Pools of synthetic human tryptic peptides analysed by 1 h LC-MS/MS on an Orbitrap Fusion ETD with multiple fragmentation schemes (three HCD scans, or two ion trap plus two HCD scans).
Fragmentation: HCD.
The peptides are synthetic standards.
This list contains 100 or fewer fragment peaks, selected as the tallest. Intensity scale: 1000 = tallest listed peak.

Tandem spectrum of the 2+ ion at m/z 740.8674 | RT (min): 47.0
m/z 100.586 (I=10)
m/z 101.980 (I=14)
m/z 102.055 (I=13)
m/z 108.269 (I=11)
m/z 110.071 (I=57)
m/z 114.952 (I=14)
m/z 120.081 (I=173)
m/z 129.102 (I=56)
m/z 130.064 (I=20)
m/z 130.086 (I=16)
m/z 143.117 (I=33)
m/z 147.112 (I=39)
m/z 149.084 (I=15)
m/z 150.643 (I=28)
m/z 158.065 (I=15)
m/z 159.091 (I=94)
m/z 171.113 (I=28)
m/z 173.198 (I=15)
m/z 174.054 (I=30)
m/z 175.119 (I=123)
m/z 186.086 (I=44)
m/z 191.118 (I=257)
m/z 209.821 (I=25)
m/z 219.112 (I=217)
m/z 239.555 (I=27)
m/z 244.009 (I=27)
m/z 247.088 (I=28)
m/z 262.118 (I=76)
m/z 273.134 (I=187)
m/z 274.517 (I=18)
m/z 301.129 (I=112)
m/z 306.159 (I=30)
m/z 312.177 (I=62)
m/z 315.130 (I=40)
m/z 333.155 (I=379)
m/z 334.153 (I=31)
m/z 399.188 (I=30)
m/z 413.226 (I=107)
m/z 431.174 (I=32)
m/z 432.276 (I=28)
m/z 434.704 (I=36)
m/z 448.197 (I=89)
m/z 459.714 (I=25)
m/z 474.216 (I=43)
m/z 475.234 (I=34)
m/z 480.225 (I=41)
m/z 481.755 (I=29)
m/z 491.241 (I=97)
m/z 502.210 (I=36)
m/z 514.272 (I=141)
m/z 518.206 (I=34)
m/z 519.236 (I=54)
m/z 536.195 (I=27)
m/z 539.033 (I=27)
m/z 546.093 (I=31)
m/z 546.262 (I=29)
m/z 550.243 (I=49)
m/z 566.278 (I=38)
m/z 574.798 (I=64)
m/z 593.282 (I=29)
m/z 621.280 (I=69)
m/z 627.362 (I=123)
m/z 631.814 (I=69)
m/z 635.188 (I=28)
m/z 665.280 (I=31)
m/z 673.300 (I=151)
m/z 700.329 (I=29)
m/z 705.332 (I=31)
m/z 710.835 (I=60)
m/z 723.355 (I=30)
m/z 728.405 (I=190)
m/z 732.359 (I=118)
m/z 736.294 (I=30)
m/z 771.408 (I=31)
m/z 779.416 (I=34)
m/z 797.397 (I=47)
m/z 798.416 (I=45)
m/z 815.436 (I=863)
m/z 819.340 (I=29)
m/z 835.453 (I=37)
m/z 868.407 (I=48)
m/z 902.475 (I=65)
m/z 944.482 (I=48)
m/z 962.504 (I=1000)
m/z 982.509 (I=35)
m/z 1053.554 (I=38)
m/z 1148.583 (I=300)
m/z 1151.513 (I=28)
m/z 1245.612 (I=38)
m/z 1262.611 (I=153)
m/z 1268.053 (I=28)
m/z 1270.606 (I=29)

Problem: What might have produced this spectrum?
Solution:
- AFNWFSTLTTHR (prob. 99%)

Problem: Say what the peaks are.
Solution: 110.071 imm(H), 120.081 imm(F), 159.091 imm(W), 175.119 y1, 191.118 a2, 219.112 b2, 262.118 int FN, 273.134 int NW-CO, 301.129 int NW, 306.159 int WF-CO, 312.177 y2, 333.155 b3, 334.153 int WF, 413.226 y3, 448.197 int FNW, 481.755 y8++, 491.241 a4, 502.210 b4-NH3, 514.272 y4, 519.236 b4, 566.278 y9-NH3++, 574.798 y9++, 627.362 y5, 631.814 y10++, 728.405 y6, 732.359 precursor-NH3++, 798.416 y7-NH3, 815.436 y7, 962.504 y8, 1148.583 y9